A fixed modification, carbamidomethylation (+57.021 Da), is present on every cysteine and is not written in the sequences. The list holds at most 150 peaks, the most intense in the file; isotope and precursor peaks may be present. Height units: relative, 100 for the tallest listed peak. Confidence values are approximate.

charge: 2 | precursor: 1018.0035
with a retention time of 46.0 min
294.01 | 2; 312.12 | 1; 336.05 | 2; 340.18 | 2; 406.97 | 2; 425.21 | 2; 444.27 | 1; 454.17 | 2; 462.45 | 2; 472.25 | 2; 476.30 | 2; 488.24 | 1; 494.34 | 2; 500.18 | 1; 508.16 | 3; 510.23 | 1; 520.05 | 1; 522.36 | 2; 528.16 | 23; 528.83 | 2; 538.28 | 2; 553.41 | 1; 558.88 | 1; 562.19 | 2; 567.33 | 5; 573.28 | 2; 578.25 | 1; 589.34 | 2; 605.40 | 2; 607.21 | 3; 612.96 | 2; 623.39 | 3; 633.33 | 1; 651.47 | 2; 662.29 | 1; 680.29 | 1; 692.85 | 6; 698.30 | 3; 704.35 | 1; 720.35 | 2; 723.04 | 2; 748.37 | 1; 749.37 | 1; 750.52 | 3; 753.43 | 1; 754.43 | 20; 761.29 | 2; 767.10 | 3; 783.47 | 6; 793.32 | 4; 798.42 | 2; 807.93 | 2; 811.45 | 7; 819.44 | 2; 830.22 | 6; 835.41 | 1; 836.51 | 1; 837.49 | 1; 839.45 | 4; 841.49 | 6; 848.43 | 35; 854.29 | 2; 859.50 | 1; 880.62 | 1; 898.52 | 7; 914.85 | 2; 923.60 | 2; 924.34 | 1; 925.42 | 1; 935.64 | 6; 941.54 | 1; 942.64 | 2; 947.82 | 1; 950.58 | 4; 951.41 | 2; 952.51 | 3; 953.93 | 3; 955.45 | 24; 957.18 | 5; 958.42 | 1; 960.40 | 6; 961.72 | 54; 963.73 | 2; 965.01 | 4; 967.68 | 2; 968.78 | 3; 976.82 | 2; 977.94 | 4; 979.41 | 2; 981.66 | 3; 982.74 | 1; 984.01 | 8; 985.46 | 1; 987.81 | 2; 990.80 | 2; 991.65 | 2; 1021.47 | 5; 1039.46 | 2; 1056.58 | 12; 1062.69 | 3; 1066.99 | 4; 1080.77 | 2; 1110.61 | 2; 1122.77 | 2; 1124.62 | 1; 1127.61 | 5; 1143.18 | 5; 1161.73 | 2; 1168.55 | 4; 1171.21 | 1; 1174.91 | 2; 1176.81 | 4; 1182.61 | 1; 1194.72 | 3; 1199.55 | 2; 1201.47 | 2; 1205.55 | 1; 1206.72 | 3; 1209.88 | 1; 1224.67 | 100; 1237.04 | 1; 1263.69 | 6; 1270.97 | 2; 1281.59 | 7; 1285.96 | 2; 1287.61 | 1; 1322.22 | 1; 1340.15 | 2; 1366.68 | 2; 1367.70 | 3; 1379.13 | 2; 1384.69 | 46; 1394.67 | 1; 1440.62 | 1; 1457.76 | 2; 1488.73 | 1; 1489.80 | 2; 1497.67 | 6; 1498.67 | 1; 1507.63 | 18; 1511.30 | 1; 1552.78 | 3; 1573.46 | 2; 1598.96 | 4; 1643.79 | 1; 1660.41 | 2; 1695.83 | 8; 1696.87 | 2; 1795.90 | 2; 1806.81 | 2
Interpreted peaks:
- 528.16: y6+
- 612.96: y14++
- 623.39: a6+
- 651.47: b6+
- 692.85: y15++
- 754.43: y8+
- 783.47: a7+
- 811.45: b7+
- 841.49: y9+
- 848.43: y18++
- 898.52: y10+
- 955.45: y11+
- 961.72: y20++
- 1039.46: y12-NH3+
- 1056.58: y12+
- 1062.69: b10-H2O+
- 1127.61: y13+
- 1194.72: b12+
- 1206.72: y14-H2O+
- 1224.67: y14+
- 1263.69: b13-H2O+
- 1281.59: b13+
- 1367.70: y15-NH3+
- 1384.69: y15+
- 1497.67: y16+
- 1498.67: y16+ isotope
- 1507.63: b15+
- 1695.83: y18+
- 1696.87: y18+ isotope
Hits:
  LPEPTLCPATGGSPEPGAAGR	very high
Modifications: only the fixed ones
Chemical formula: C86H139N25O30S
Calculated monoisotopic mass: 2033.9840 Da
Error: +4.1 ppm
Intensity explained: 62%
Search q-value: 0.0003
Protein: Voltage-dependent R-type calcium channel subunit alpha (Cacna1e, A0A571BF18)
Species: Mus musculus
Precursor neutral mass: 2033.992 Da

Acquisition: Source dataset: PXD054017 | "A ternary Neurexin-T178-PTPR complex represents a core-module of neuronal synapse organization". The study covers Mus musculus and Rattus norvegicus. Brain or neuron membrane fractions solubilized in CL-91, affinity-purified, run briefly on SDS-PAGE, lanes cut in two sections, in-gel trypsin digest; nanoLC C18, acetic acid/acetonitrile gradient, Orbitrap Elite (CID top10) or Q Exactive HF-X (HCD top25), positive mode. The sample: material: brain membrane fraction; treatment: affinity purification with anti-CAC1E; method: Orbitrap Elite, CID top10. Protein digestion was performed with trypsin. Acquired with CID fragmentation. Expect fragment mass errors of up to 0.5 m/z.